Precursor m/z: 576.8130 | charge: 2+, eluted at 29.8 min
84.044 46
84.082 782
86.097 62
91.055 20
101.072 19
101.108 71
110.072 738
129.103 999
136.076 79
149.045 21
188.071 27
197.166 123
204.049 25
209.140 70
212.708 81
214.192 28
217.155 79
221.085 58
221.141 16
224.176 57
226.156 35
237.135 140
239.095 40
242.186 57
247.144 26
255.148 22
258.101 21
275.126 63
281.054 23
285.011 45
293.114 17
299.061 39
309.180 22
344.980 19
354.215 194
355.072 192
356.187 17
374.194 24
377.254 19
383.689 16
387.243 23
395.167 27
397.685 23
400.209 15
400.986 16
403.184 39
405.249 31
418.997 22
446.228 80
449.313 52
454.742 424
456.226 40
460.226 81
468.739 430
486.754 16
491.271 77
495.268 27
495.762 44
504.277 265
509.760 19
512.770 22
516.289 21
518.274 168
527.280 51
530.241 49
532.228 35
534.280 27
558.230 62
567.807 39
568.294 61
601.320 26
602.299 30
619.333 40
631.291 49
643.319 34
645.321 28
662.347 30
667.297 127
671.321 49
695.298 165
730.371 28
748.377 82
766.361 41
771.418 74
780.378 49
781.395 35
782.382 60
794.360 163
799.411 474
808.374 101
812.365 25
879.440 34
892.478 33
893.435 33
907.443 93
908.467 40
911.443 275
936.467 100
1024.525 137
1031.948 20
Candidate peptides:
- KLYEQHHVV | 99%
Chemical formula: C53H81N15O14
Theoretical neutral mass: 1151.6087 Da
Explained intensity: 56%
Cleavages seen: 8 of 8
Organism: Homo sapiens
Precursor neutral mass: 1151.611 Da
Explained peaks: 217.155 [y2], 354.215 [y3], 491.271 [y4], 619.333 [y5], 748.377 [y6], 911.443 [y7], 456.226 [y7 2+], 1024.525 [y8], 512.770 [y8 2+], 242.186 [b2], 405.249 [b3], 662.347 [b5], 799.411 [b6], 400.209 [b6 2+], 936.467 [b7], 468.739 [b7 2+], 518.274 [b8 2+], 602.299 [y5-NH3], 730.371 [y6-H2O], 893.435 [y7-H2O], 224.176 [b2-H2O], 387.243 [b3-H2O], 516.289 [b4-H2O], 645.321 [b5-NH3], 781.395 [b6-H2O], 782.382 [b6-NH3], 460.226 [b7-NH3 2+], 509.760 [b8-NH3 2+], 101.108 [a1], 214.192 [a2], 377.254 [a3], 771.418 [a6], 567.807 [p-H2O 2+], 568.294 [p-NH3 2+], 209.140 [internal-HV-CO], 237.135 [internal-HV], 275.126 [internal-HH], 293.114 [internal-YE], 374.194 [internal-HHV], 395.167 [internal-EQH], 403.184 [internal-QHH], 532.228 [internal-EQHH], 558.230 [internal-YEQH], 84.044 [imm(E-H2O)], 84.082 [imm(K-NH3)], 86.097 [imm(L/I)], 101.072 [imm(Q)], 110.072 [imm(H)], 136.076 [imm(Y)]

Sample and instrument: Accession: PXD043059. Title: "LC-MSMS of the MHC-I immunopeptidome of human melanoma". organism=Homo sapiens. Sample details: extract: MHC class I immunoprecipitated peptides. The peptides were not produced by a protease digestion step. Source instrument: orbitrap.